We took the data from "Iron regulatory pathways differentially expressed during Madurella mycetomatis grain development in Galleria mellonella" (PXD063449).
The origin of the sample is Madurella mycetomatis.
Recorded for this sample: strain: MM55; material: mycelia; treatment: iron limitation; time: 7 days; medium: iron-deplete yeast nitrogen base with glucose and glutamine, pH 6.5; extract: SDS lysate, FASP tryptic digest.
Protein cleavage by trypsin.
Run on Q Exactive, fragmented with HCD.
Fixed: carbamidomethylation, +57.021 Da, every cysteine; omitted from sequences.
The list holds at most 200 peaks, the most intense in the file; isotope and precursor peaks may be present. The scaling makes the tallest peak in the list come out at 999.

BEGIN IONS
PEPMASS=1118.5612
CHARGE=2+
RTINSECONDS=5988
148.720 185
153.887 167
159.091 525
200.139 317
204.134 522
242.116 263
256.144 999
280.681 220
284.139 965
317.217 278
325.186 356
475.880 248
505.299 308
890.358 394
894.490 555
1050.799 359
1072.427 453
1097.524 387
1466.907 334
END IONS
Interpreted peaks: 204.134 y2; 317.217 y3; 505.299 y5; 894.490 y8; 325.186 b3; 200.139 a2; 159.091 W immonium
Best match: NLPWSTSNDDLVELFSTIGK - 0.90
Modified residues: none | Molecular formula: C100H154N24O34 | Calculated mass: 2235.1059 Da | Error: +0.9 ppm | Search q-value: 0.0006 | Protein match: Single-strand telomeric DNA-binding protein GBP2 (MMYC01_204957, A0A175W484) | Taxon: Madurella mycetomatis | Neutral mass: 2235.108 Da | Residues whose order the peaks leave open: N1-P3, W4-V12, E13-F15, S16-T17, G19-K20